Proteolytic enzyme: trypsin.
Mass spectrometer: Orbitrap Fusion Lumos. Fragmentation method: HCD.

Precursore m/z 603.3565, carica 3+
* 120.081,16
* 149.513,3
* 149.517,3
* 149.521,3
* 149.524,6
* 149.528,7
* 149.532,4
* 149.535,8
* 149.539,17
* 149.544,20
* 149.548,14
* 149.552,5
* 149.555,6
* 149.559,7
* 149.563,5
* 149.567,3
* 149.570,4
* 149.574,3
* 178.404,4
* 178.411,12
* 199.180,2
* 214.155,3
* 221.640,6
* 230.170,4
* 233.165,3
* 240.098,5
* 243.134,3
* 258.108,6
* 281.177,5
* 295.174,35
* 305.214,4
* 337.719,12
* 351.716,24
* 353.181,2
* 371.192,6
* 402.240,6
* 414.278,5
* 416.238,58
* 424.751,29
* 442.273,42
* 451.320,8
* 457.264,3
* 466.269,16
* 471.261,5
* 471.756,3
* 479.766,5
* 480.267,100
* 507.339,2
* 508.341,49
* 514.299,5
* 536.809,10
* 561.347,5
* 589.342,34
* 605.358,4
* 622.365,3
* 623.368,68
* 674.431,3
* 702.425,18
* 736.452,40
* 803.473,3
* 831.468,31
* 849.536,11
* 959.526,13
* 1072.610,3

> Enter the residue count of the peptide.
Residue count: 10.

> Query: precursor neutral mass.
The m/z less the proton mass (1.00728), all multiplied by 3, is 1807.048 Da.

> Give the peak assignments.
451.320,y1
508.341,y2
623.368,y3
736.452,y4
849.536,y5
442.273,b1
221.640,b1²⁺
589.342,b2
295.174,b2²⁺
702.425,b3
351.716,b3²⁺
831.468,b4
416.238,b4²⁺
959.526,b5
480.267,b5²⁺
1072.610,b6
536.809,b6²⁺
605.358,y3-H2O
471.261,b5-H2O²⁺
471.756,b5-NH3²⁺
414.278,a1
561.347,a2
674.431,a3
803.473,a4
240.098,internal-EQ-H2O
243.134,internal-LE
258.108,internal-EQ
353.181,internal-LEQ-H2O
371.192,internal-LEQ
120.081,Imm-F
305.214,whole tag

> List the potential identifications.
1. [+304.2071]-HFLEQLLDGK[+304.2071] [0.99]

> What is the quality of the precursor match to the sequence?
The computed m/z is 603.3569; the error is therefore -0.7 ppm.

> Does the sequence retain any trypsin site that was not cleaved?
None present.